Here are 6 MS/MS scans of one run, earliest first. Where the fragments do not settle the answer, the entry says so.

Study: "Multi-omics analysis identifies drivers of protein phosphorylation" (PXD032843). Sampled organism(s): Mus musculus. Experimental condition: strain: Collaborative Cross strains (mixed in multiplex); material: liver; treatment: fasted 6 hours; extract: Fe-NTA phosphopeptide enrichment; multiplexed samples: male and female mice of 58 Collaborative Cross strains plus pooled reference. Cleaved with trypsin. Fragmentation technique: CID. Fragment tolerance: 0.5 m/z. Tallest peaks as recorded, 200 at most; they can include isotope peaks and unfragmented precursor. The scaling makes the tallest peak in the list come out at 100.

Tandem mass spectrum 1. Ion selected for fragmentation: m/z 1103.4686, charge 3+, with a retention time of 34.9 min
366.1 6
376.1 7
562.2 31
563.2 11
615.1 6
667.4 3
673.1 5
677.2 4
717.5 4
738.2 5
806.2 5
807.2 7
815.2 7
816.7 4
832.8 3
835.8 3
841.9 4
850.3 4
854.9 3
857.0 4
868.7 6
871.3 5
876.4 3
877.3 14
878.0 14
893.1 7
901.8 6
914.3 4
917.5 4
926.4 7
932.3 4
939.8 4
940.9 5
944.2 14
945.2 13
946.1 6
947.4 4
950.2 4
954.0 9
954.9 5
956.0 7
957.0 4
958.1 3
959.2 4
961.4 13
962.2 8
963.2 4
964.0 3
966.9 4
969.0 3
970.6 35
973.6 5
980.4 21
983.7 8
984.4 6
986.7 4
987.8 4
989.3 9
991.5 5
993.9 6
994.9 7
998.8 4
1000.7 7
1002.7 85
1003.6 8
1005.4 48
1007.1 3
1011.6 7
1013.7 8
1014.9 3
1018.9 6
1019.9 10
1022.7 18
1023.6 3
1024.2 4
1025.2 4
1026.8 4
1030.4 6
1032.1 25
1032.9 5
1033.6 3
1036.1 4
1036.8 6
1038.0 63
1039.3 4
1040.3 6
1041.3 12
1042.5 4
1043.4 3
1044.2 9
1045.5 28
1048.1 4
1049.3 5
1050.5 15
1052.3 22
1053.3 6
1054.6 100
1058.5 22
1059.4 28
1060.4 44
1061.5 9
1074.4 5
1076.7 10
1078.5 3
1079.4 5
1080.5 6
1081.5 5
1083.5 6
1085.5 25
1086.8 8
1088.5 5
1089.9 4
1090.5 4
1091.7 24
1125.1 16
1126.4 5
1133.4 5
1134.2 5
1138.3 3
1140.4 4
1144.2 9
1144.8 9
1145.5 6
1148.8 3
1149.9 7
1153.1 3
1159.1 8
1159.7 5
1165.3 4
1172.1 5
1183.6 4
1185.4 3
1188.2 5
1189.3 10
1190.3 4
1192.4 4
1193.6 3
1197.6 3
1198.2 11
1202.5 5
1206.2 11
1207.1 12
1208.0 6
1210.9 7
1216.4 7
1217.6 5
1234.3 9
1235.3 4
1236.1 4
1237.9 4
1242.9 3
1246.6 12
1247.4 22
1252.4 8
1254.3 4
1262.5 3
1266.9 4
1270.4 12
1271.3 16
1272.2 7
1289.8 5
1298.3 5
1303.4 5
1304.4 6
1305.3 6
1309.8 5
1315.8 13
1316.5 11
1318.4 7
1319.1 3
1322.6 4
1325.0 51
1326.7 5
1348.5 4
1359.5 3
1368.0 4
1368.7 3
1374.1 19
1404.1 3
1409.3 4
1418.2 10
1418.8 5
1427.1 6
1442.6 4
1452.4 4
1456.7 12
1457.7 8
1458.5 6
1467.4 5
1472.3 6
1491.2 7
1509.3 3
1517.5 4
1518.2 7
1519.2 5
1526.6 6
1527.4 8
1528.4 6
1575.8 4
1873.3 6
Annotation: y3+ +GEK(+229.16) (562.2), y4+ +D (677.2), y7+ +S(+79.97)SE (1060.4), y8+ +E (1189.3), y15++ (1019.9), y19++ (1247.4), b7+ (944.2), b8+ +N (1058.5), b10+ +PD (1270.4), b12+ +AD (1456.7), b16++ (1002.7), b21++ (1315.8), y13-H3PO4++ (877.3), y15-H3PO4++ (970.6), y19-H3PO4++ (1198.2), b8-NH3+ (1041.3), b10-H2O+ (1252.4), b19-H3PO4++ (1159.1), b20-H3PO4++ (1202.5), y16++ or y17-H3PO4++ (1076.7), y3+ iso1 (563.2), b8-NH3+ iso1 (1042.5), y7+ iso1 (1061.5), y8+ iso1 (1190.3), b12+ iso1 (1457.7)
Candidate: (+229.16)-GAQEAEENPDADREFDDES(+79.97)SEDGEK(+229.16) with an M+1 precursor - low, 60%; (+229.16)-GAQEAEEN(+0.98)PDADREFDDES(+79.97)SEDGEK(+229.16) - very low, 30%; (+229.16)-GAQEAEENPDADREFDDESS(+79.97)EDGEK(+229.16) with an M+1 precursor - very low, 5%

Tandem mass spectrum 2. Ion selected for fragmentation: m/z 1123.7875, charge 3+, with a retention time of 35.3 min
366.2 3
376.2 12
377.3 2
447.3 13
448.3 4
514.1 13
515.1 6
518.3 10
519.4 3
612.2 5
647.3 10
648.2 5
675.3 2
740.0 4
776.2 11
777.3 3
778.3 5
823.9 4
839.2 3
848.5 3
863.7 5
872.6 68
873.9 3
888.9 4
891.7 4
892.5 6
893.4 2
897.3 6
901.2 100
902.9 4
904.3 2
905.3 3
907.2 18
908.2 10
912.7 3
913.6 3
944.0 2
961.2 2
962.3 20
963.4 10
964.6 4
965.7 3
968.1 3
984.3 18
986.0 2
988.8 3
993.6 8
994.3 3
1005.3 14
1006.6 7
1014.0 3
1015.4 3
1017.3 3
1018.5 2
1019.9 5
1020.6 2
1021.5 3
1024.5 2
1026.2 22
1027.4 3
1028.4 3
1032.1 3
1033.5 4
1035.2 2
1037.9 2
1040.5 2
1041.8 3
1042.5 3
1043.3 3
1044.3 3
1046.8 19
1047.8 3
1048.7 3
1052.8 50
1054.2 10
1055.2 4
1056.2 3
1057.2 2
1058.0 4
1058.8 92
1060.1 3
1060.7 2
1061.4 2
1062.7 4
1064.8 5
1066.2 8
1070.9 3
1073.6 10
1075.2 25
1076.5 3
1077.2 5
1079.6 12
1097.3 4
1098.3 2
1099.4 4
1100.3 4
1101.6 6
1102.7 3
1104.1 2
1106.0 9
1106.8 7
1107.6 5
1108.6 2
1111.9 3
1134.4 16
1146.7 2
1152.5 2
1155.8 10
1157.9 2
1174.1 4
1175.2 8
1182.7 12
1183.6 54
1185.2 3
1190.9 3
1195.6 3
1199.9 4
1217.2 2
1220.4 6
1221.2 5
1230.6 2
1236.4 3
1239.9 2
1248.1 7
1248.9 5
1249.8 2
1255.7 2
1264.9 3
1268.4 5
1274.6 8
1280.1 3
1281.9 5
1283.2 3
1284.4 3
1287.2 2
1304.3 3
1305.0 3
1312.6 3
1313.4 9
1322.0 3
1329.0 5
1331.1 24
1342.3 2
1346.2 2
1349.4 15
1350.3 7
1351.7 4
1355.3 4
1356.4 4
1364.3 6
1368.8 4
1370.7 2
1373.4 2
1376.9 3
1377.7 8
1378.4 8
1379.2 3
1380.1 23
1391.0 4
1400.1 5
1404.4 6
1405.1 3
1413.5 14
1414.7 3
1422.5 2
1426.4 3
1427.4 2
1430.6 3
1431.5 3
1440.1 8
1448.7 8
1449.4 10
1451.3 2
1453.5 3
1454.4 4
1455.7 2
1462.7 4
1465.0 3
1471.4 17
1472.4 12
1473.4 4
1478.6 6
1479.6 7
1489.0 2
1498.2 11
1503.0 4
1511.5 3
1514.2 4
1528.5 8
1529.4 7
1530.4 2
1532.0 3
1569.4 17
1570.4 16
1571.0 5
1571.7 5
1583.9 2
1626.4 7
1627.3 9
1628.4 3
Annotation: y1+ +K(+229.16) (376.2), y2+ +A (447.3), y3+ +A (518.3), y4+ +E (647.3), y5+ +E (776.2), y6+ +E (905.3), y11+ (1478.6), y14++ +PPA (872.6), y15++ +G (901.2), y19++ (1134.4), y22++ +S(+79.97)EP (1331.1), b3+ +(+229.16)-NS(+79.97)T (612.2), b6+ +PS(+79.97)E (1005.3), b11+ (1569.4), b12+ +G (1626.4), b17++ (1075.2), b3-H3PO4+ (514.1), b6-H3PO4+ (907.2), b11-H3PO4+ (1471.4), b12-H3PO4+ (1528.5), b17-H3PO4++ (1026.2), b17-H2O++ (1066.2), b19-H3PO4++ (1155.8), b22-H3PO4++ (1313.4), b25-H3PO4++ (1448.7), y7+ or b16-H3PO4++ (962.3), y1+ iso1 (377.3), y2+ iso1 (448.3), y3+ iso1 (519.4), y4+ iso1 (648.2), y5+ iso1 (777.3), b6-H3PO4+ iso1 (908.2), b11-H3PO4+ iso1 (1472.4), y11+ iso1 (1479.6), b12-H3PO4+ iso1 (1529.4), b11+ iso1 (1570.4), b12+ iso1 (1627.3)
Candidate: (+229.16)-NS(+79.97)TPS(+79.97)EPDS(+79.97)GQGPPAEEEEGEEEAAK(+229.16) - low, 45%; (+229.16)-NST(+79.97)PS(+79.97)EPDS(+79.97)GQGPPAEEEEGEEEAAK(+229.16) - low, 45%; (+229.16)-NS(+79.97)T(+79.97)PSEPDS(+79.97)GQGPPAEEEEGEEEAAK(+229.16) - very low, 5%
Too few site-determining ions to place the modification firmly.

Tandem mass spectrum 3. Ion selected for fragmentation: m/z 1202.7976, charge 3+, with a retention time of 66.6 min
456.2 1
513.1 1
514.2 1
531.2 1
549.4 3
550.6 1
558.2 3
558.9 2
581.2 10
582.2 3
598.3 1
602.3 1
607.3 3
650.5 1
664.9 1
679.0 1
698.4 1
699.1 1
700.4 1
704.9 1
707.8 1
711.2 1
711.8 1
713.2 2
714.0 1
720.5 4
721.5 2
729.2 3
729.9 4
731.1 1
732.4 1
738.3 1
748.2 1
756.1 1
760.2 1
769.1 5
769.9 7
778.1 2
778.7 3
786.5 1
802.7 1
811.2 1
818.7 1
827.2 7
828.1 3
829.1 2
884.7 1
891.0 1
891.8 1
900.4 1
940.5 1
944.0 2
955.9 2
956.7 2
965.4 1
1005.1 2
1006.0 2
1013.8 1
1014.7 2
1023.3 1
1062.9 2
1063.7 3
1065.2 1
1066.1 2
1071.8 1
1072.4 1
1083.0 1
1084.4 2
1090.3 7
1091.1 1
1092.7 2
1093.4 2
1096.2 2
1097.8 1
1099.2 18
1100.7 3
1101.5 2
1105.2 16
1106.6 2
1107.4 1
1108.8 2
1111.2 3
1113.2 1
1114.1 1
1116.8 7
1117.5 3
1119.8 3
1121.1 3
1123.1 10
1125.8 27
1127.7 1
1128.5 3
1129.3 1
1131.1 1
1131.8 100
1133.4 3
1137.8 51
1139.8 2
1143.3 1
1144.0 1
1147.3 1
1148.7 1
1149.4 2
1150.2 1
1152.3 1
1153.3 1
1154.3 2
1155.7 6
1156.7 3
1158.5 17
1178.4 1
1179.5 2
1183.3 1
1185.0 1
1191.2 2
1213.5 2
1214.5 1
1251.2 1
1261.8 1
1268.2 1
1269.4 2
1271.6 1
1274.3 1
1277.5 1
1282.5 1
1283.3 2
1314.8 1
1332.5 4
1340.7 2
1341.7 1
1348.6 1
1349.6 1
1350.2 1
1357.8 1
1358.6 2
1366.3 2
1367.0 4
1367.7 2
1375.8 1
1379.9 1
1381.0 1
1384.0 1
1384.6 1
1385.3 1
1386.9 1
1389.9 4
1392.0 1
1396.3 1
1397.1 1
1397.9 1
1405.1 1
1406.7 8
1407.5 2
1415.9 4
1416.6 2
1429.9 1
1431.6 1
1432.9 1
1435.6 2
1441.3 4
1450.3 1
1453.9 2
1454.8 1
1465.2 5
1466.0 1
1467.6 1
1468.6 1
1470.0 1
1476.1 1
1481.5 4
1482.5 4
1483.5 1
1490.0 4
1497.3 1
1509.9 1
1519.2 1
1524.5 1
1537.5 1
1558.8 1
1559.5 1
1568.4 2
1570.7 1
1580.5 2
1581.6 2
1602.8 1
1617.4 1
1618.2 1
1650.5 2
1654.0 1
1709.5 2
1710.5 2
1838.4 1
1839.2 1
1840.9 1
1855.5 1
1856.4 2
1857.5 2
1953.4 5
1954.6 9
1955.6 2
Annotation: y9+ (1100.7), y10++ +L (607.3), y18++ (1063.7), b11+ (1366.3), b12+ +D (1481.5), b14+ +VE (1709.5), b19++ (1139.8), y24-H3PO4++ (1367.0), b5-H3PO4+ (581.2), b22-H3PO4++ (1283.3), b23-H3PO4++ (1340.7), b5-H3PO4+ iso1 (582.2), y9+ iso1 (1101.5), b14+ iso1 (1710.5)
Candidate: (+229.16)-GPAGS(+79.97)PC(+57.02)EEGDDVEEDGTS(+79.97)DLRDEASS(+79.97)VTR - very low, 25%; (+229.16)-GPAGS(+79.97)PC(+57.02)EEGDDVEEDGTS(+79.97)DLRDEAS(+79.97)SVTR - very low, 20%; (+229.16)-GPAGS(+79.97)PC(+57.02)EEGDDVEEDGT(+79.97)SDLRDEASS(+79.97)VTR - very low, 15%; (+229.16)-GPAGS(+79.97)PC(+57.02)EEGDDVEEDGT(+79.97)SDLRDEAS(+79.97)SVTR - very low, 10%
Too few site-determining ions to place the modification firmly.

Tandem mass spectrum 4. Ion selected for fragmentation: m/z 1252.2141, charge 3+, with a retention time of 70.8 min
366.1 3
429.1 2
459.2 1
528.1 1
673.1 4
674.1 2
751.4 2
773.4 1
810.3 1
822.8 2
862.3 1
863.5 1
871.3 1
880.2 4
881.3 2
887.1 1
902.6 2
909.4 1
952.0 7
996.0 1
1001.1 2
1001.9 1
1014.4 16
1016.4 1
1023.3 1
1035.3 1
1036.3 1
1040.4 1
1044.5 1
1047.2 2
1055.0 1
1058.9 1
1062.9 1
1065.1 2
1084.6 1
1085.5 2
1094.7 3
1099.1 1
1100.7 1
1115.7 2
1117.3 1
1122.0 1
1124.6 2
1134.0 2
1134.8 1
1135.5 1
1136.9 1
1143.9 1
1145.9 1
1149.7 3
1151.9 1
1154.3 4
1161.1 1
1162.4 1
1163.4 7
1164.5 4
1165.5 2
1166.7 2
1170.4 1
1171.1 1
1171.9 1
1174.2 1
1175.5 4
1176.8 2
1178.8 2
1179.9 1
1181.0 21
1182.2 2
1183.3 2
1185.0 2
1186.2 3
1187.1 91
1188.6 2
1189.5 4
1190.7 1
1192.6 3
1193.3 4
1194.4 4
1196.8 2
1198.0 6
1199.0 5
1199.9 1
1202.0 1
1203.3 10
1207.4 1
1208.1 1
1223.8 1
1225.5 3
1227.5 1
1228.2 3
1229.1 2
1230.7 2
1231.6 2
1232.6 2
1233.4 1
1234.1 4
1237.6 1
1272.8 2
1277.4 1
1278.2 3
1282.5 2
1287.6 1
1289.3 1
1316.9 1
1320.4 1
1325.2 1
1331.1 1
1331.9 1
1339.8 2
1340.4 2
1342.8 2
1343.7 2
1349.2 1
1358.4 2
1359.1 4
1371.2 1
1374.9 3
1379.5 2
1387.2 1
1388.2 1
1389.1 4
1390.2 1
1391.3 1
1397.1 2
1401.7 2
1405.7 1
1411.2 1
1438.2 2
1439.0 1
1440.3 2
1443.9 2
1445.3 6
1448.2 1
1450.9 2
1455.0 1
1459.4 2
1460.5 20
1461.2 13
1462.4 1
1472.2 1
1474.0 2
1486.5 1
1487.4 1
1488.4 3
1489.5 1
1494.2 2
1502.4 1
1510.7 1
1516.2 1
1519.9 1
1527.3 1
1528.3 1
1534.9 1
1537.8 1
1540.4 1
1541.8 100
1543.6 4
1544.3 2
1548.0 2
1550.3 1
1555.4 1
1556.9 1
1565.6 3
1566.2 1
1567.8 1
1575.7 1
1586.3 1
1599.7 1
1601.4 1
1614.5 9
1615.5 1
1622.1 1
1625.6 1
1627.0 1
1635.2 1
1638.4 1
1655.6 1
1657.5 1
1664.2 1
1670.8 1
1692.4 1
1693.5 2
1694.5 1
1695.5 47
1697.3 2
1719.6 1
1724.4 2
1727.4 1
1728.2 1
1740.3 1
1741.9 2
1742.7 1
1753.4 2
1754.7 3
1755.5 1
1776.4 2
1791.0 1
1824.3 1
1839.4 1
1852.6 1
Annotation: y10+ (1124.6), y16+ (1754.7), b11+ (1094.7), b18++ (1001.1), y29-H3PO4++ (1488.4), b26-H3PO4++ (1389.1), y16+ iso1 (1755.5)
Candidate: (+229.16)-QAPGVGAVGGAS(+79.97)PEREEVGAGYN(+0.98)S(+79.97)EDEYEAAAAR - high, 85%
Theoretical neutral mass: 3753.6036 Da; Bond coverage: 3 of 33

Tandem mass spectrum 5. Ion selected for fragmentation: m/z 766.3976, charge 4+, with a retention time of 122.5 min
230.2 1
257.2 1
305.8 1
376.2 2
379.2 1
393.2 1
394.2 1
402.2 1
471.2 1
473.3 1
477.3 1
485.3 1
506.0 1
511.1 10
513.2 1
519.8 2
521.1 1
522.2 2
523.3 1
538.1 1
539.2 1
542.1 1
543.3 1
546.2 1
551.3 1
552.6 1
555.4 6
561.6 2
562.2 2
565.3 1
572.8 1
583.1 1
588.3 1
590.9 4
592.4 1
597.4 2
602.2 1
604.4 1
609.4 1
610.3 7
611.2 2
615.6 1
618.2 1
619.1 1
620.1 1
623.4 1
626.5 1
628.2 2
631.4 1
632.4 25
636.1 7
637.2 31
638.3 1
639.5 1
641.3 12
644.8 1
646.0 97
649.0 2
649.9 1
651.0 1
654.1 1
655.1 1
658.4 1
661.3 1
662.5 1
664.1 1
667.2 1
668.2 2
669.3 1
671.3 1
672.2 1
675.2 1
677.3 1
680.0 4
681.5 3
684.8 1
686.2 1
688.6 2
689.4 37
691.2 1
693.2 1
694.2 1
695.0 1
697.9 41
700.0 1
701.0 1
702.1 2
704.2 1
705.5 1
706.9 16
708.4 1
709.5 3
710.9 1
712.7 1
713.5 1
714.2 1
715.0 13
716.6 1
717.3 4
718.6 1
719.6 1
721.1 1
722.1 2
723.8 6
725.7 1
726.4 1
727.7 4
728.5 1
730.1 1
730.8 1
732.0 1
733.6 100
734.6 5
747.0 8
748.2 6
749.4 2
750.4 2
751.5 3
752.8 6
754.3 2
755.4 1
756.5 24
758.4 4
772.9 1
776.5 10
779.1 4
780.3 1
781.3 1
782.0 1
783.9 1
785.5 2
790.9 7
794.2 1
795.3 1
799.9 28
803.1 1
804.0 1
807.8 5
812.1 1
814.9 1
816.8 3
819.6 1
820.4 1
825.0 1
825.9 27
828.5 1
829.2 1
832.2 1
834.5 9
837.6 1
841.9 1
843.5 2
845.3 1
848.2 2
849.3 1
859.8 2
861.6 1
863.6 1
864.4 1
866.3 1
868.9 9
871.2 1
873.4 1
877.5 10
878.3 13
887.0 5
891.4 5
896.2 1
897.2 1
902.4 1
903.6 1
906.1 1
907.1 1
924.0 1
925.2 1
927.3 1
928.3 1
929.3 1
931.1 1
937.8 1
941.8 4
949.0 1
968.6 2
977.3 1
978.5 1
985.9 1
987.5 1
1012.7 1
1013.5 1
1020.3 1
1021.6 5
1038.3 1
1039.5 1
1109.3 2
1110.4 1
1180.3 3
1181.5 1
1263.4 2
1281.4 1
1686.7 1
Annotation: y1+ +K(+229.16) (376.2), y3+ +PH (610.3), y10++ (646.0), y11++ +S (689.4), y13++ +SS (776.5), y14++ +V (825.9), y15++ +M (891.4), b11++ (641.3), b12++ +M (706.9), b13++ +V (756.5), b15++ +SS (843.5), b5-H3PO4+ (681.5), b14-H2O++ (790.9), b15-H2O++ (834.5), b14++ or y22+++ (799.9), y3+ iso1 (611.2)
Candidate: (+229.16)-TAS(+79.97)PLSTAAATMVSSSPATPSNIPHK(+229.16) - high, 90%; (+229.16)-T(+79.97)ASPLSTAAATMVSSSPATPSNIPHK(+229.16) - very low, 5%
Too few site-determining ions to place the modification firmly.
Theoretical neutral mass: 3061.5561 Da; Bond coverage: 7 of 25; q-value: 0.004

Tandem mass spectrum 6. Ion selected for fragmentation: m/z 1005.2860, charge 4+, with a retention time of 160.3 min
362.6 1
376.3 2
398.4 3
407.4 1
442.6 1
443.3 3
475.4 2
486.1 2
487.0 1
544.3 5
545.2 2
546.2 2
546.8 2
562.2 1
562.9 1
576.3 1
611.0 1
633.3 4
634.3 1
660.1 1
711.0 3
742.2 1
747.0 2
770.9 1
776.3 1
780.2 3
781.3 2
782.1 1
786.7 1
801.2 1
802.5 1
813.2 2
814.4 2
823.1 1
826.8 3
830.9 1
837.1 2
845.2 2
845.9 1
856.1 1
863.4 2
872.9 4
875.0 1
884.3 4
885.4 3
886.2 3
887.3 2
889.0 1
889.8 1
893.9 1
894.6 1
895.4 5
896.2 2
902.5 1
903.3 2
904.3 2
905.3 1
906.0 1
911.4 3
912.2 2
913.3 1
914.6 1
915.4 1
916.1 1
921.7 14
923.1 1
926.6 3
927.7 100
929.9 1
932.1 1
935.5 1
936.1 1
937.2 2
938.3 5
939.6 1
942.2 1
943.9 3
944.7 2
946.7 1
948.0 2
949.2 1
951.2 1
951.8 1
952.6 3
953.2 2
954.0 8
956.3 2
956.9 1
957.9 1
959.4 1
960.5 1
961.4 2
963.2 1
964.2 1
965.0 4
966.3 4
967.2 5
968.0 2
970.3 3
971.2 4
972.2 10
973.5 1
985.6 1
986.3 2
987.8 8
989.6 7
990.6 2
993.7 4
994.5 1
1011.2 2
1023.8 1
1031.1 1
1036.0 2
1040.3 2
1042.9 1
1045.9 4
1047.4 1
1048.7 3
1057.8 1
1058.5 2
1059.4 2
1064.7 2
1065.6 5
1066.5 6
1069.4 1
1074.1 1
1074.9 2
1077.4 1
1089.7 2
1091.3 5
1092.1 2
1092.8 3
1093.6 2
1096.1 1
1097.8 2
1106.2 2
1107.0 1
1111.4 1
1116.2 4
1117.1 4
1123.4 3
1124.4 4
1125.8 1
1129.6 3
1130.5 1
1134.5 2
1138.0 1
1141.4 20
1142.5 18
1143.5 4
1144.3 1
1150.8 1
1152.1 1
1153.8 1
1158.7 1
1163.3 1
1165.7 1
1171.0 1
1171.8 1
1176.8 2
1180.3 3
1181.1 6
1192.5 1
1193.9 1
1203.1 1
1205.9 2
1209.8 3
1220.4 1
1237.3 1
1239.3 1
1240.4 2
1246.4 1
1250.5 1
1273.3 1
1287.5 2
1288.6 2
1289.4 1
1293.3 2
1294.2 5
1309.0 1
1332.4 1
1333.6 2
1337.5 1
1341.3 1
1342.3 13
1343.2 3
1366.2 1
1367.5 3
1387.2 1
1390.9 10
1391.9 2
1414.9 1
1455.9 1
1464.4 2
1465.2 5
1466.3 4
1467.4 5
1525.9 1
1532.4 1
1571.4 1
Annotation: y1+ +K(+229.16) (376.3), y18++ (1065.6), y19++ +T (1116.2), y21++ +GA (1180.3), y23++ +PE (1293.3), y26+++ +T(+79.97)PP (987.8), b4+ (544.3), b10+ (1058.5), b11-H3PO4+ (1141.4), y25-NH3+++ or y25-H2O+++ (921.7), b4+ iso1 (545.2), b10+ iso1 (1059.4), b11-H3PO4+ iso1 (1142.5)
Candidate: (+229.16)-ATAAPTAASST(+79.97)PPPEGATPQPGVHNLPVPTLFGTVK(+229.16) - moderate, 70%; (+229.16)-ATAAPTAASS(+79.97)TPPPEGATPQPGVHNLPVPTLFGTVK(+229.16) - very low, 15%; (+229.16)-ATAAPTAAS(+79.97)STPPPEGATPQPGVHNLPVPTLFGTVK(+229.16) - very low, 10%
Too few site-determining ions to place the modification firmly.